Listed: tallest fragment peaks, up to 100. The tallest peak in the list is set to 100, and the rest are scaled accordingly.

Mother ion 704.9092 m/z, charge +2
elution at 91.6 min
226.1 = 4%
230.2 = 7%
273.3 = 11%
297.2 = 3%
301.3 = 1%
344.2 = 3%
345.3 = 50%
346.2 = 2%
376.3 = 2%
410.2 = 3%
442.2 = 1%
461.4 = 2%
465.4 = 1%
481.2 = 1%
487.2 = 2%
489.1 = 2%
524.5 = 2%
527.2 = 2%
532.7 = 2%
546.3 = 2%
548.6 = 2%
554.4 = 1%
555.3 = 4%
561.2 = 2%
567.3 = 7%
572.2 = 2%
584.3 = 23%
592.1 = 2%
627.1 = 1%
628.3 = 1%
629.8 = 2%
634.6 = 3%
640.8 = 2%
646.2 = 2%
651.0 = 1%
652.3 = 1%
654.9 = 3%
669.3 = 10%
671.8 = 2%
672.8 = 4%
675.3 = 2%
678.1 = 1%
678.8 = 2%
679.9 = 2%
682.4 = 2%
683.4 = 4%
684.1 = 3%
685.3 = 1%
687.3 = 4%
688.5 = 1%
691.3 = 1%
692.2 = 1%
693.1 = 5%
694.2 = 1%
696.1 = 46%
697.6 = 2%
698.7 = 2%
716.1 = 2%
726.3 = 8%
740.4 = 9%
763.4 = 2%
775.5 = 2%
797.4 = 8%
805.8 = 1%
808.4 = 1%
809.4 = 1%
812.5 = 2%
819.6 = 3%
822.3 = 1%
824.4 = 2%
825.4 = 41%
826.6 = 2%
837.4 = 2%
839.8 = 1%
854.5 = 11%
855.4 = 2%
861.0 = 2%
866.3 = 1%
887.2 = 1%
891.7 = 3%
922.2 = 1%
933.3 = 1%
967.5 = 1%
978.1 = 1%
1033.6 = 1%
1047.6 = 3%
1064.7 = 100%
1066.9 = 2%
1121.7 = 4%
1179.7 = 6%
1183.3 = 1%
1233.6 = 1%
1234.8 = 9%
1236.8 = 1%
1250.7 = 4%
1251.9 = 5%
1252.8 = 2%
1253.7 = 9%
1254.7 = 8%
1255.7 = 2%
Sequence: (tmt)-DPLNGVPQAIR 99%
Intensity explained: 62% | Taxon: Paratrimastix pyriformis | Observed mass: 1407.804 Da | Order not fixed by the main ion series: P2-L3, P7-A9
Peak identities:
ion	m/z
y5	584.3
y6	683.4
y7	740.4
y8	854.5
y10	1064.7
b1	345.3
b3	555.3
b4	669.3
b5	726.3
b6	825.4
b9	1121.7
b10	1234.8
y5-NH3	567.3
y8-NH3	837.4
y10-NH3	1047.6
precursor-H2O(2+)	696.1
y8 iso1	855.4

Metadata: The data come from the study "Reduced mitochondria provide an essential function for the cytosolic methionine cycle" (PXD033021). The sample was taken from Paratrimastix pyriformis. Digestion of the proteins employed trypsin. Spectra from Orbitrap Fusion, fragmentation method CID. Fragment masses are of low resolution, good to about 0.5 m/z.